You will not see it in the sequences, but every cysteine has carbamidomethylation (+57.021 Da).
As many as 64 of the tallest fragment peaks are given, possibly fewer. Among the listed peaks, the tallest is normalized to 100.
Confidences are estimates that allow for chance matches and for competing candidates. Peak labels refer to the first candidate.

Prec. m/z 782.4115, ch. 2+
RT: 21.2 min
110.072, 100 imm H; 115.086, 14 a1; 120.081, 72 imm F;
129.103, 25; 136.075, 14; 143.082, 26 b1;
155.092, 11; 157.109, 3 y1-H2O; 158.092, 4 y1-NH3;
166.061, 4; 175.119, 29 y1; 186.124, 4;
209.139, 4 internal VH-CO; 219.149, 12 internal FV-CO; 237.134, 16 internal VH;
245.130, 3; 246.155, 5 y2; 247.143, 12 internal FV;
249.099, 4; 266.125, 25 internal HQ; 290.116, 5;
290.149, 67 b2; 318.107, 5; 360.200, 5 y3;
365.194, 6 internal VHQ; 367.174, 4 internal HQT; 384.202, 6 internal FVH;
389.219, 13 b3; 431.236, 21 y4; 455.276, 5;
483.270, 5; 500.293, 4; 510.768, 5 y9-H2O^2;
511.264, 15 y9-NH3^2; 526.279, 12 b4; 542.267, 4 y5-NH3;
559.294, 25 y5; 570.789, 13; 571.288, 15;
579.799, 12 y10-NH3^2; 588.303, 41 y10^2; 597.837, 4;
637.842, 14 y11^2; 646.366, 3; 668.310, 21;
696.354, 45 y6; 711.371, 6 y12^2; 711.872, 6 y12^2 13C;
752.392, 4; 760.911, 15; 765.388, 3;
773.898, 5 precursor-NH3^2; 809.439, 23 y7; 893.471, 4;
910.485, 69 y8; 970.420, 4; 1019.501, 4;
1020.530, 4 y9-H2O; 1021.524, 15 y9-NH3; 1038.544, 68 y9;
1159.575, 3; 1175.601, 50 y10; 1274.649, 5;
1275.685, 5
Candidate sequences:
- (carb)-VFVHQTLHQANAR	confident
Mods: carbamylation on the N-terminus
Elemental formula: C68H106N24O19
Theoretical neutral mass: 1562.8066 Da
Intensity explained: 82%
Bonds covered: 12 of 12
Source protein: Cytoplasmic dynein 1 heavy chain 1 (DYNC1H1, Q14204)
Observed mass: 1562.808 Da
Order taken from the database: none

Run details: Taxonomy: Homo sapiens. The sample: material: lung tissue; clinical group: lung squamous cell carcinoma tumor; method: label-free LC-MS/MS, Q Exactive, basic reversed-phase fractionation; fraction: bRPLC fraction 02. Precursor fragmentation: HCD.